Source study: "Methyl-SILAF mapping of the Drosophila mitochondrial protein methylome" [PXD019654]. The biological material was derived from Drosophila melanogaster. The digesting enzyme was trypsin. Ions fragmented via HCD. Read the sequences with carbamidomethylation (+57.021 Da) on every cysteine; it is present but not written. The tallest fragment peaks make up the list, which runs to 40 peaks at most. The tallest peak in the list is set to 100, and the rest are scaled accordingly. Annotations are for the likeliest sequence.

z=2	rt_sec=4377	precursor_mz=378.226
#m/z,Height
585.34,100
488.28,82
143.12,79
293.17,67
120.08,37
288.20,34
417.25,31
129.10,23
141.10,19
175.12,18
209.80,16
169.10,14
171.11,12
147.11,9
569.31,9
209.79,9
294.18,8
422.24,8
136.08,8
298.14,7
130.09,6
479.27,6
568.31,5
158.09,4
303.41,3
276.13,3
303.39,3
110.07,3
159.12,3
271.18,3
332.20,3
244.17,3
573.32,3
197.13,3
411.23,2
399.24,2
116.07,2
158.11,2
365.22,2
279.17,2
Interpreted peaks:
mz,ion
585.34,y5
488.28,y4
143.12,a2
293.17,y5^2+
288.20,y2
417.25,y3
141.10,PA-CO internal
175.12,y1
169.10,PA internal
171.11,b2
298.14,PAE internal
568.31,y5-NH3
158.09,y1-NH3
271.18,y2-NH3
411.23,LPAE internal
399.24,y3-H2O
Peptide: GLPAELR (prob. 98%)
Modifications: none
Theoretical neutral mass: 754.4337 Da
Bonds covered: 5 of 6
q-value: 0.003
Protein: Succinate dehydrogenase assembly factor 3, mitochondrial (Sdhaf3, Q8SZ16)
Residues: 28-34
Residues whose order the peaks leave open: G1-L2